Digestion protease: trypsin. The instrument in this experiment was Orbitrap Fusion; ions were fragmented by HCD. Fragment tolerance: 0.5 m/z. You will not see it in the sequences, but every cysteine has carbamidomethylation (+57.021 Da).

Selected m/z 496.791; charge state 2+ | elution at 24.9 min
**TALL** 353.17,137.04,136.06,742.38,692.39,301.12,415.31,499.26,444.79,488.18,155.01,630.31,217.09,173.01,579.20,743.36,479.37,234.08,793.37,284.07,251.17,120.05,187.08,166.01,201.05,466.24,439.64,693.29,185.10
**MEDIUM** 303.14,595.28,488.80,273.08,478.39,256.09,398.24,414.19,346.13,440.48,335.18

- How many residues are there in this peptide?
  The peptide has 8 residues.

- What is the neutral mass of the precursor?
  991.567 Da; that is (m/z − 1.00728) times 2.

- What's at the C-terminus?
  Lysine, K.

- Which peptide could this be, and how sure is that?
  1) NK(+8.01)FEIPTK(+8.01) (0.99)

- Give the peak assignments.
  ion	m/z
immonium F	120.05
y1-H2O	137.04
y1	155.01
b2-NH3 or y4++	234.08
b2	251.17
y2	256.09
y3-H2O	335.18
y3	353.17
b3	398.24
y7++	439.64
y4	466.24
precursor-H2O++	488.18
y5	595.28
y6	742.38
y6 isotope	743.36

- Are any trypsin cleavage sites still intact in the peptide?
  It has none.